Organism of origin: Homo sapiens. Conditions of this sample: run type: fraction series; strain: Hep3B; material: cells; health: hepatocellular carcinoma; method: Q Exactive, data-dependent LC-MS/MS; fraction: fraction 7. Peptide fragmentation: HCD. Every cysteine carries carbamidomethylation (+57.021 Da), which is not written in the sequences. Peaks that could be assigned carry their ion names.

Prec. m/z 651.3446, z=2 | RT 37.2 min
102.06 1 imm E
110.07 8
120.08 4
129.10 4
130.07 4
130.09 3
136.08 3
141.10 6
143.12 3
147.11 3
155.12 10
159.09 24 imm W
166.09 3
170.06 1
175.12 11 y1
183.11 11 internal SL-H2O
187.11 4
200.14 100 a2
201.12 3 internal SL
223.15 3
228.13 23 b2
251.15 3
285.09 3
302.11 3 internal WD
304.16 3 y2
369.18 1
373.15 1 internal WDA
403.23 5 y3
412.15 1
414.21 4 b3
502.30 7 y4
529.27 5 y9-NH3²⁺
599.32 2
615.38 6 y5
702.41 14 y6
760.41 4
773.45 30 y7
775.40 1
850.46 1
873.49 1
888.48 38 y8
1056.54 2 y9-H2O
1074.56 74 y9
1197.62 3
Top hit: NIWDASLVVER (99%)
Modified residues: none
Error: -2.2 ppm
Source protein: Nuclear pore complex protein Nup155 (NUP155, O75694)
Position in protein: 676-686
Species: Homo sapiens
Observed mass: 1300.675 Da